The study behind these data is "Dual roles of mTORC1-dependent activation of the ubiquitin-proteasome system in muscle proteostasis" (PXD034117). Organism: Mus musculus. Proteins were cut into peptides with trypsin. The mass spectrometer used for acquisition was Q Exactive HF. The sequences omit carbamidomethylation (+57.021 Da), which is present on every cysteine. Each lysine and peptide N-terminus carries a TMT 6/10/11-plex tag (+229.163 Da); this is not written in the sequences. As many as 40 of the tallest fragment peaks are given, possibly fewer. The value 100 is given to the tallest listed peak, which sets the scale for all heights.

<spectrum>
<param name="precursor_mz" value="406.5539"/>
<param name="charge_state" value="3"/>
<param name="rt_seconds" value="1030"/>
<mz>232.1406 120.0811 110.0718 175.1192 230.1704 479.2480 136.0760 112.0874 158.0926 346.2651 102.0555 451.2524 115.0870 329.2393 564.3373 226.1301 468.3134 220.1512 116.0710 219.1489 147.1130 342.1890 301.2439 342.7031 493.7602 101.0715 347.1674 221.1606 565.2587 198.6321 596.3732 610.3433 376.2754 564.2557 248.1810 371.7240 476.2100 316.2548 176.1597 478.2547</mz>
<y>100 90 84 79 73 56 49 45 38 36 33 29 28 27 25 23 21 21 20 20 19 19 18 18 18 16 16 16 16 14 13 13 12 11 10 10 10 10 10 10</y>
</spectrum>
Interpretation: VRQEEDGR, 99%
PTMs: only the fixed ones
Bonds covered: 5 of 7
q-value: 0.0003
Peaks accounted for: 101.0715: immonium Q, 102.0555: immonium E, 112.0874: immonium R-NH3, 158.0926: y1-NH3, 175.1192: y1, 230.1704: intact tag, 232.1406: y2, 301.2439: a1, 329.2393: b1, 347.1674: y3, 371.7240: b4^2, 468.3134: b2-NH3, 476.2100: y4, 493.7602: b6^2, 596.3732: b3-NH3